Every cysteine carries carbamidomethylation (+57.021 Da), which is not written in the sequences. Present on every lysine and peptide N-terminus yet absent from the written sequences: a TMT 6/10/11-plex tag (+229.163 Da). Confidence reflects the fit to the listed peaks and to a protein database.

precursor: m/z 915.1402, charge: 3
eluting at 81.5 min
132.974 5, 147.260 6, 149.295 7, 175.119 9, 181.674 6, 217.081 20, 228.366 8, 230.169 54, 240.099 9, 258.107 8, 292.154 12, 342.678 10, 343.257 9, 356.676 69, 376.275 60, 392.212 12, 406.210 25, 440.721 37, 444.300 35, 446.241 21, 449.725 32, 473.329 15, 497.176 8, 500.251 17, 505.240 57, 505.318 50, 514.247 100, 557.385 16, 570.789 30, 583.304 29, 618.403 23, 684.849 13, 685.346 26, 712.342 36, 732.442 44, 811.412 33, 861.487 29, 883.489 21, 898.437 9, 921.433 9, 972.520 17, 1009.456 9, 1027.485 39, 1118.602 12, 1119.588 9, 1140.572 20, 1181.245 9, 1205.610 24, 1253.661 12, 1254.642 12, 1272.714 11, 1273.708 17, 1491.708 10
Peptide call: SEHEVSEIIDGLSEQENLEK 99%
Modifications: only the fixed ones
Elemental formula: C111[13C]8H193N27[15N]2O44
Bond coverage: 15 of 19
Observed mass: 2742.399 Da
Residues whose order the peaks leave open: S1-E2, G11-L12, S13-Q15
Identified fragments: 217.081 [int(SE)], 230.169 [whole tag], 240.099 [int(EQ-H2O)], 258.107 [int(EQ)], 292.154 [b3++], 356.676 [b4++], 376.275 [y1], 406.210 [b5++], 440.721 [b6-H2O++], 446.241 [b2], 449.725 [b6++], 505.240 [b7-H2O++], 505.318 [y2], 514.247 [b7++], 570.789 [b8++], 583.304 [b3], 618.403 [y3], 684.849 [b10++], 712.342 [b4], 732.442 [y4], 811.412 [b5], 861.487 [y5], 898.437 [b6], 972.520 [y6-NH3], 1027.485 [b7], 1140.572 [b8], 1205.610 [y8], 1253.661 [b9]

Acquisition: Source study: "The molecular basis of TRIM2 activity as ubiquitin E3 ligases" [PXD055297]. Organisms in this study: Homo sapiens and Mus musculus. The sample: method: TMT isobaric labelling, high pH reversed-phase fractionation, nanoLC-MS/MS DDA; fraction: fraction 7. Proteolytic enzyme: trypsin. Fragmented using HCD.